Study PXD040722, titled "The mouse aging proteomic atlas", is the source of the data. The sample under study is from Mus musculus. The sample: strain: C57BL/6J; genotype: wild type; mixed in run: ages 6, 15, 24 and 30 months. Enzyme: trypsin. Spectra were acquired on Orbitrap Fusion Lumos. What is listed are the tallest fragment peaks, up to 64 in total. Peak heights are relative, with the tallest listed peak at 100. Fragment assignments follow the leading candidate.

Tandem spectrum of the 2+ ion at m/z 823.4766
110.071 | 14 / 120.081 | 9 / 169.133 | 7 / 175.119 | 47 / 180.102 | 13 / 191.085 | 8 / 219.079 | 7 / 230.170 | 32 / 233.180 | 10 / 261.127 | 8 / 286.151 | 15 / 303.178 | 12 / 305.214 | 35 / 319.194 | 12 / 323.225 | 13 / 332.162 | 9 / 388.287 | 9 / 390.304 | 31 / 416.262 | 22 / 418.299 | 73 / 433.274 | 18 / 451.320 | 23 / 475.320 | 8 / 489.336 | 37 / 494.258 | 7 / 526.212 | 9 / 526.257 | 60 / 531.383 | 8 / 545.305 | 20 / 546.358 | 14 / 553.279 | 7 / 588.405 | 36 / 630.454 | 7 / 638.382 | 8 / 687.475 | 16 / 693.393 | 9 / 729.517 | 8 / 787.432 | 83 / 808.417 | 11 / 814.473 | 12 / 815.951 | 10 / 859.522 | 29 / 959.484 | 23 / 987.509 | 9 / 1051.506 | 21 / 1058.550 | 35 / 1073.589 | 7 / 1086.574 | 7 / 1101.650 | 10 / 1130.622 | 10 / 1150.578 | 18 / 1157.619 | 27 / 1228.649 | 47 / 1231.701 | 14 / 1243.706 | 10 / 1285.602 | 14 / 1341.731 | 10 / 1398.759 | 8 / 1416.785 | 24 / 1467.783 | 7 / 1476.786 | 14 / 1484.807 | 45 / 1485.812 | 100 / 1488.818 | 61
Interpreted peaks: 175.12 (y1), 303.18 (y2), 416.26 (y3), 545.31 (y4), 787.43 (y6), 959.48 (y8), 1058.55 (y9), 1157.62 (y10), 1228.65 (y11), 418.30 (b1), 489.34 (b2), 588.41 (b3), 687.48 (b4), 859.52 (b6), 1101.65 (b8), 286.15 (y2-17), 390.30 (a1), 814.47 (parent-18^2), 305.21 (tag ion)
Peptide call: [+304.2071]-LAVVGDLEEIQR - 0.99
Modifications: a TMTpro tag on the N-terminus; Elemental formula: C66[13C]7H125N17[15N]2O23; Monoisotopic mass: 1644.9371 Da; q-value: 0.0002; Taxon: Mus musculus; Precursor neutral mass: 1644.939 Da